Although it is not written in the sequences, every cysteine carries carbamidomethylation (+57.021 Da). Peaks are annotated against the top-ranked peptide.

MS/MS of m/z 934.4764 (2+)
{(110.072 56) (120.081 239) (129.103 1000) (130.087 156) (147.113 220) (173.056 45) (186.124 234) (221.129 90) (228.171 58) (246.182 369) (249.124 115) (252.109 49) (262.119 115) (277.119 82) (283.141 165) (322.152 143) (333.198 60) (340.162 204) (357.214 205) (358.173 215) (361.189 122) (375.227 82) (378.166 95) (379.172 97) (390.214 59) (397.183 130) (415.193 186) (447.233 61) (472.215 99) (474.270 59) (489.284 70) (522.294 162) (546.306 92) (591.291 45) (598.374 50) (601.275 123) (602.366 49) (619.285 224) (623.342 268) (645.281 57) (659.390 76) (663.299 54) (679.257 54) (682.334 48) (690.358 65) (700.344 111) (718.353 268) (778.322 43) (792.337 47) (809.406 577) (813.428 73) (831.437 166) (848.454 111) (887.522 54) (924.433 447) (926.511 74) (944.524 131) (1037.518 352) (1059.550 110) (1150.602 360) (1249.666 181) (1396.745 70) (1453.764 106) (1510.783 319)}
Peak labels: 147.113 y1 | 246.182 y2 | 375.227 y3 | 522.294 y4 | 623.342 y5 | 809.406 y7 | 924.433 y8 | 1037.518 y9 | 1150.602 y10 | 1249.666 y11 | 1396.745 y12 | 1453.764 y13 | 1510.783 y14 | 848.454 y16 2+ | 173.056 b2 | 358.173 b4 | 415.193 b5 | 472.215 b6 | 619.285 b7 | 718.353 b8 | 831.437 b9 | 944.524 b10 | 1059.550 b11 | 129.103 y1-H2O | 130.087 y1-NH3 | 228.171 y2-H2O | 357.214 y3-H2O | 690.358 y12-NH3 2+ | 340.162 b4-H2O | 397.183 b5-H2O | 601.275 b7-H2O | 700.344 b8-H2O | 813.428 b9-H2O | 926.511 b10-H2O | 591.291 a7 | 186.124 internal GK | 221.129 internal TF-CO | 249.124 internal TF | 262.119 internal GGF | 277.119 internal FE | 361.189 internal GGFV | 378.166 internal ETF | 390.214 internal KGGF | 120.081 imm(F)
Peptide: GN[Deamidated]GKGGFVLLDGETFEVK
Confidence: secure, 99%
Other contenders: none close
Chemical formula: C84H130N20O28
Protein match: Methanethiol oxidase (SELENBP1, Q13228)
Protein's organism: Homo sapiens

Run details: Sample species: Homo sapiens. Digestion protease: trypsin. Fragmentation by HCD.